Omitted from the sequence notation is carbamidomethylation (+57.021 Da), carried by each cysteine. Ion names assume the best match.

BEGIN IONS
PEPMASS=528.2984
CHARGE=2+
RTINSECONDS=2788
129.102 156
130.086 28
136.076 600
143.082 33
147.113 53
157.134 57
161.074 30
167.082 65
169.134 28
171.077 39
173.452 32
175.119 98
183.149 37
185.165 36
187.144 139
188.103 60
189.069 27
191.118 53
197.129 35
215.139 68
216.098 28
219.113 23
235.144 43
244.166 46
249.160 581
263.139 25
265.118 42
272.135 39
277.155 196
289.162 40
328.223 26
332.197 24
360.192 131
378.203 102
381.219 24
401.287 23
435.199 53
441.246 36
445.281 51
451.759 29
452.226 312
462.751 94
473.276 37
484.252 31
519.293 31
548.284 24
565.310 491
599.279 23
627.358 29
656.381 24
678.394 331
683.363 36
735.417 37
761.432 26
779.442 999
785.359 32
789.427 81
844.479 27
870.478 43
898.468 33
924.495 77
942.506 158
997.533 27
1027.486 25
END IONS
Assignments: y1 (175.12) | y2 (289.16) | y3 (452.23) | y4 (565.31) | y5 (678.39) | y6 (779.44) | y7 (942.51) | b2 (277.16) | b3 (378.20) | y2-NH3 (272.14) | y3-NH3 (435.20) | y4-NH3 (548.28) | y6-H2O (761.43) | y6-H2O^2 (381.22) | y7-H2O (924.50) | y7-H2O^2 (462.75) | b3-H2O (360.19) | b4-H2O (473.28) | a2 (249.16) | precursor-H2O^2 (519.29) | internal-TL-CO (187.14) | internal-TL-H2O (197.13) | internal-TL (215.14) | internal-YT (265.12) | internal-TLI (328.22) | imm. Y (136.08)
Call: LYTLIYNR
Est. probability: 0.99
Elemental formula: C50H78N12O13 | Theoretical neutral mass: 1054.5811 Da | Precursor mass error: +1.1 ppm | Intensity explained: 76% | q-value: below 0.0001 | Neutral mass: 1054.582 Da | Residues the ladder does not order: none

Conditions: The study's record names Sulfurospirillum multivorans and Sulfurospirillum cavolei NBRC 109482. Conditions of this sample: material: cells; extract: crude extract, short SDS gel cleanup. enzyme=trypsin. Run on Orbitrap Fusion, fragmented with HCD.